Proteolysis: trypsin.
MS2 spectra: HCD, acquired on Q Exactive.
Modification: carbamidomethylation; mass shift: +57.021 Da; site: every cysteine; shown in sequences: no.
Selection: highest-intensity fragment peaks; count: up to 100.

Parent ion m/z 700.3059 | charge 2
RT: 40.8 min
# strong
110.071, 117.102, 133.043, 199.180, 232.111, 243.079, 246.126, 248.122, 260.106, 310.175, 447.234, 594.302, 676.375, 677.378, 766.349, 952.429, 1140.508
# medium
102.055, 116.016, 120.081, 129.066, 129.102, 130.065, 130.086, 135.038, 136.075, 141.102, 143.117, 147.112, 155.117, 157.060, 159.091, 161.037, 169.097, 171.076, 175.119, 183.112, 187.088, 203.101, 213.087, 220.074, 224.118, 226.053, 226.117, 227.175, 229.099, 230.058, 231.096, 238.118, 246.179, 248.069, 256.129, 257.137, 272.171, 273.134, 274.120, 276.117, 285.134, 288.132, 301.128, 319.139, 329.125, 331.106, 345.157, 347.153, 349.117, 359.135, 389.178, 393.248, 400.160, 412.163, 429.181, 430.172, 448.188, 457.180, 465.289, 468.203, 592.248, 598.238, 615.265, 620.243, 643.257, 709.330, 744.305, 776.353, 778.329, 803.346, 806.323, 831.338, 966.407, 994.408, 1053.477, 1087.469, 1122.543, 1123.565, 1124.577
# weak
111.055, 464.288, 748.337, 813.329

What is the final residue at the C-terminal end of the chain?
K, that is, lysine.

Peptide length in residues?
Length: 11 residues.

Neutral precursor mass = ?
First m/z − 1.00728, then × 2: 1398.597 Da.

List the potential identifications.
{"VCSTWGDFHYK": 0.99}

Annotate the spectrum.
260.106 b2, 766.349 y6, 1140.508 y9, 447.234 y3, 110.071 Imm-H, 594.302 y4, 952.429 y7, 133.043 Imm-C(cam), 310.175 y2, 232.111 a2, 129.102 y1-H2O, 147.112 y1, 159.091 Imm-W, 1053.477 y8, 120.081 Imm-F, 457.180 internal GDFH, 130.086 y1-NH3, 331.106 internal CST-H2O, 136.075 Imm-Y, 349.117 internal CST, 448.188 b4, 345.157 internal TWG, 329.125 b3-H2O, 359.135 internal WGD, 709.330 y5, 430.172 b4-H2O, 400.160 internal DFH, 468.203 y7-NH3++, 319.139 a3, 748.337 y6-H2O

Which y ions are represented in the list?
y1, y2, y3, y4, y5, y6, y7, y8 and y9.

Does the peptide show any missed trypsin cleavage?
Zero.

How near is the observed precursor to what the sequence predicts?
Expected m/z 700.3086; deviation -3.9 ppm.

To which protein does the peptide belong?
Mucin-5B (MUC5B, Q9HC84, Homo sapiens), residues 76 to 86.